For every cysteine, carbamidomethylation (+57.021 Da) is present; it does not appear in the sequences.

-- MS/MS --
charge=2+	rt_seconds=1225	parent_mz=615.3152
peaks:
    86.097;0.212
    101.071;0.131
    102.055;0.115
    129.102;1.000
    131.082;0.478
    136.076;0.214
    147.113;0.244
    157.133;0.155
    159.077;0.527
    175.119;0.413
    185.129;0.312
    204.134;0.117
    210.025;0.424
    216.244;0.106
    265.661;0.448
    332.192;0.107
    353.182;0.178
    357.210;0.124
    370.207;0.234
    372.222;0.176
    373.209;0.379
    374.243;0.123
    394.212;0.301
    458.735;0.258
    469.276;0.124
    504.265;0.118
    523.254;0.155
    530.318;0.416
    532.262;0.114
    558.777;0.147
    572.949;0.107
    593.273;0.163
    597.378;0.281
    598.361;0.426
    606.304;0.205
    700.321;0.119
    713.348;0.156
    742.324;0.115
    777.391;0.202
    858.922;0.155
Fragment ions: 530.318 (y4), 175.119 (y1), 185.129 (b2), 394.212 (y7 2+), 458.735 (y8 2+), 86.097 (immonium L/I), 606.304 (precursor-H2O 2+), 523.254 (y9 2+), 157.133 (a2), 558.777 (y10 2+), 101.071 (immonium Q), 700.321 (b7), 102.055 (immonium E)
Ranking:
- LAEEAADQRAR	99%
Monoisotopic mass: 1228.6160 Da; Error: -0.1 ppm; Intensity explained: 30%; Bond coverage: 6 of 10; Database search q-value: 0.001; Protein: CbbX protein (cbbX, D8LPQ0); Location: 85-95; Protein's organism: Ectocarpus siliculosus; Measured neutral mass: 1228.616 Da

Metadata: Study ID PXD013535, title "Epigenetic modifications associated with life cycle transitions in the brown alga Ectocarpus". The biological material was derived from Ectocarpus siliculosus. The digest was prepared with trypsin. Run on Q Exactive HF-X, fragmented with HCD.